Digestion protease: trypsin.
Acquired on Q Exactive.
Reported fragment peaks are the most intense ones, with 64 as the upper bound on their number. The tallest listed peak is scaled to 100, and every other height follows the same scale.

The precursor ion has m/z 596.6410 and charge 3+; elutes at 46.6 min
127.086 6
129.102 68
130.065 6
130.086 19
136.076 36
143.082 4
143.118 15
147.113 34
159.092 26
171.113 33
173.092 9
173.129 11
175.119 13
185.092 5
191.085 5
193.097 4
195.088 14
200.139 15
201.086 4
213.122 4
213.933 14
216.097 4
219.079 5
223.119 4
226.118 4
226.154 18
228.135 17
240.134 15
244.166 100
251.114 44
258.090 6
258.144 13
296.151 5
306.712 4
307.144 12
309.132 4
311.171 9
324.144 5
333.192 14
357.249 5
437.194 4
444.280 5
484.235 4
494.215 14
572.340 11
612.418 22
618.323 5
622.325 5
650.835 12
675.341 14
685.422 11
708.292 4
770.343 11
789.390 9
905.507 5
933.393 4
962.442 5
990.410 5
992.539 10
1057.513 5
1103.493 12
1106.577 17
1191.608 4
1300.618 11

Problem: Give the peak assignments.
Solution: y1-H2O (129.10) | y1-NH3 (130.09) | imm Y (136.08) | a2 (143.12) | y1 (147.11) | b2 (171.11) | int SM-CO (191.09) | int GH (195.09) | int QS (216.10) | int SM (219.08) | y2-H2O (226.15) | b3-H2O (240.13) | y2 (244.17) | b3 (258.14) | int GHN (309.13) | y3 (357.25) | y4 (444.28) | y5 (572.34) | y11(2+) (622.33) | y12(2+) (650.84) | y6 (685.42) | y8 (905.51) | y9 (992.54) | b11 (1103.49) | y10 (1106.58)

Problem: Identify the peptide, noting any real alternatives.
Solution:
1. LGSMVGHNSGYIQSLPK 99%

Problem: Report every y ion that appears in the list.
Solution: y1, y2, y3, y4, y5, y6, y8, y9, y10, y11 and y12.

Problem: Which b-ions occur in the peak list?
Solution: b2, b3 and b11.